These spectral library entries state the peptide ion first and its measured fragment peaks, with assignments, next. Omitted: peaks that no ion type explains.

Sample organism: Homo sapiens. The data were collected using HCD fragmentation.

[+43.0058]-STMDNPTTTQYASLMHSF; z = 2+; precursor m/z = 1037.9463
214.082 43 b2-H2O+
225.098 7 int. HS
232.092 18 b2+
269.105 10 int. MH
335.138 7 a3+
345.122 15 b3-H2O+
348.121 20 int. TMD
361.117 20 int. MDN
363.132 16 b3+
372.165 10 y3-H2O+
390.176 44 y3+
460.147 7 b4-H2O+
462.164 18 int. TMDN
469.222 7 int. SLMH
478.159 12 b4+
503.206 6 y4-H2O+
521.216 23 y4+
529.262 7 int. PTTTQ
575.177 9 b5-NH3+
592.202 17 b5+
634.302 19 y5+
703.316 10 y6-H2O+
721.333 43 y6+
733.342 6 y13-H2O++
742.346 24 y13++
792.369 36 y7+
873.337 9 b8-H2O+
955.431 43 y8+
974.385 6 b9-H2O+
1065.475 6 y9-H2O+
1066.464 14 y9-NH3+
1083.491 22 y9+
1184.538 45 y10+
1285.585 27 y11+
1386.635 15 y12+
1465.673 14 y13-H2O+
1483.686 100 y13+
1597.730 14 y14+
1695.741 6 y15-NH3+
1712.759 13 y15+
Match probability: 0.99

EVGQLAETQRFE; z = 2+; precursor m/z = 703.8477
120.081 22 imm F
148.059 3 y1+
186.087 63 int. GQ
201.124 32 a2+
211.107 14 b2-H2O+
229.118 12 b2+
268.129 3 b3-H2O+
277.119 6 y2-H2O+
285.155 35 int. VGQ
295.129 23 y2+
299.172 6 int. GQL
370.207 6 int. GQLA
396.187 61 b4-H2O+
414.198 11 b4+
451.229 28 y3+
509.272 46 b5-H2O+
515.254 4 int. ETQR
527.280 11 b5+
579.294 20 y4+
580.306 23 b6-H2O+
581.297 5 b6-NH3+
598.313 4 b6+
680.337 52 y5+
791.369 5 y6-H2O+
809.379 66 y6+
862.406 5 y7-H2O+
880.416 100 y7+
993.498 47 y8+
1094.557 6 b10-H2O+
1178.581 26 y10+
Match probability: 0.99